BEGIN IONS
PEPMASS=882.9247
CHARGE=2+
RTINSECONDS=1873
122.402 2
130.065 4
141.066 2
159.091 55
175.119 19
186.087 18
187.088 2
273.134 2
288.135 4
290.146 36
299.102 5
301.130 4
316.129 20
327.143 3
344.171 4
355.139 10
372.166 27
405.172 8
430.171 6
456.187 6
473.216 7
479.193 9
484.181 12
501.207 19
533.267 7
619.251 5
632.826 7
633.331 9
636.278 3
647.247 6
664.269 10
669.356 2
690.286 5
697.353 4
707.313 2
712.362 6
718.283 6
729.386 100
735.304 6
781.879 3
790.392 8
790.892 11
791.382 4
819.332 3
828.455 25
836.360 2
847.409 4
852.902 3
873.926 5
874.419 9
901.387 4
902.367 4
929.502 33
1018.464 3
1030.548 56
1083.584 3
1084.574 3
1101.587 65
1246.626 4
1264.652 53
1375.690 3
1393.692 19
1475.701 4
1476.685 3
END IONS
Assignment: ANWEYATTVPVKDDR, probability 0.90
Mass error: -7.4 ppm
Bond coverage: 13 of 14
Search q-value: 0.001
From protein: Pyruvate:ferredoxin oxidoreductase (nifJ, A0A4P9C5U9)
Residues: 777-791
Neutral mass: 1763.835 Da
Peptide ends: one end was not made by the enzyme
Residues the ladder does not order: P10-V11
Assigned peaks:
m/z 729.39: y6
m/z 1101.59: y10
m/z 1030.55: y9
m/z 159.09: immonium W
m/z 1264.65: y11
m/z 290.15: y2
m/z 929.50: y8
m/z 372.17: b3
m/z 828.46: y7
m/z 316.13: WE internal
m/z 175.12: y1
m/z 1393.69: y12
m/z 501.21: b4
m/z 186.09: b2
m/z 484.18: b4-NH3
m/z 790.89: y13^2+ isotope
m/z 355.14: b3-NH3
m/z 664.27: b5
m/z 479.19: WEY internal
m/z 874.42: parent-NH3^2+
m/z 633.33: y11^2+ isotope
m/z 790.39: y13^2+
m/z 405.17: y3
m/z 632.83: y11^2+
m/z 533.27: y4
m/z 473.22: a4
m/z 712.36: y6-NH3
m/z 718.28: b6-NH3
m/z 647.25: b5-NH3
m/z 430.17: NWE internal
m/z 735.30: b6
m/z 873.93: parent-H2O^2+
m/z 301.13: NW internal
m/z 1475.70: b13
m/z 1246.63: y11-H2O
m/z 344.17: a3
m/z 697.35: y12^2+
m/z 288.14: WE-CO internal
m/z 847.41: y14^2+
m/z 781.88: y13-NH3^2+
m/z 1375.69: y12-H2O
m/z 636.28: a5
m/z 1018.46: b9-H2O
m/z 819.33: b7-NH3
m/z 1083.58: y10-H2O
m/z 273.13: NW-CO internal
m/z 187.09: b2 isotope
m/z 836.36: b7
m/z 707.31: a6

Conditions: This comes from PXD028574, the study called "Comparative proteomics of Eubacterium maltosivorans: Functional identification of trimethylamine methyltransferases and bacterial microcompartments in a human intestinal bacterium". Derived from Eubacterium maltosivorans. Sample conditions: material: cells; medium: basal medium with 2.5 g/L peptone and 2.5 g/L yeast extract; treatment: betaine; dose: 20 mM; time: late exponential phase. Protein cleavage by trypsin. The measurements used Orbitrap Exploris 480 as the mass spectrometer and HCD for fragmentation.